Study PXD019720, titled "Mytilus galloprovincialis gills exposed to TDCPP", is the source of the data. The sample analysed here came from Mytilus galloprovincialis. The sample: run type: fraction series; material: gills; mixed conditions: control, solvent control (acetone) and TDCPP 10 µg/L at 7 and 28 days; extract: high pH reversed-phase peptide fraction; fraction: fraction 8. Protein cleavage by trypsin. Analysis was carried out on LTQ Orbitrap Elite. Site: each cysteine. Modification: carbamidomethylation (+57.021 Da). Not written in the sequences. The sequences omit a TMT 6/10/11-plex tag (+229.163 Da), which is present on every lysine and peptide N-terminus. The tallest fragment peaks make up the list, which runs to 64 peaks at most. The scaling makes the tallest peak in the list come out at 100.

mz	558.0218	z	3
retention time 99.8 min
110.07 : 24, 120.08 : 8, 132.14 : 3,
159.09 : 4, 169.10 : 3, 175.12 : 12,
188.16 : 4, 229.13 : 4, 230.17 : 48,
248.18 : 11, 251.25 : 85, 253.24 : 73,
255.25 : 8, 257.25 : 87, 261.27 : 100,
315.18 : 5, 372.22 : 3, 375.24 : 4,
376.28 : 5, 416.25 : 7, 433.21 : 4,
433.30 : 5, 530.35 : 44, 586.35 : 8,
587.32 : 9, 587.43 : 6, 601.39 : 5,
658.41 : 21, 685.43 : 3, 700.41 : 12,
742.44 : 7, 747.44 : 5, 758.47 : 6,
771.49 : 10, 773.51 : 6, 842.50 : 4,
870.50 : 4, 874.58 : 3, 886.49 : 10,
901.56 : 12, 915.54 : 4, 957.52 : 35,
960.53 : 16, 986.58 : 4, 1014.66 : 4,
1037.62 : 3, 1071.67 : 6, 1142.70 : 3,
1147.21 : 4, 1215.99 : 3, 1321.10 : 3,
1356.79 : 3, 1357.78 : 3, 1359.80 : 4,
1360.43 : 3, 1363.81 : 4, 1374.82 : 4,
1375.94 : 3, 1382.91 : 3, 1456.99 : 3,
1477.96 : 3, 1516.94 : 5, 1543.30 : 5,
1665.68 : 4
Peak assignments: y(1) 376.28 | y(2) 433.30 | y(3) 530.35 | y(4) 601.39 | y(5) 658.41 | y(6) 771.49 | b(1) 587.43 | b(2) 773.51 | b(3) 901.56 | b(4) 1014.66 | b(5) 1071.67 | b(6) 1142.70 | Imm-W 159.09 | cleaved tag 230.17
Assignment: KWQIGAPGK
Match probability: 0.99
PTMs: only the fixed ones | Elemental formula: C70[13C]12H133N16[15N]3O17 | Monoisotopic mass: 1671.0440 Da | Precursor error: -0.3 ppm | Share of listed intensity explained: 22% | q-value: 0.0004 | Protein's organism: Mytilus galloprovincialis | Stretches of unproven order: none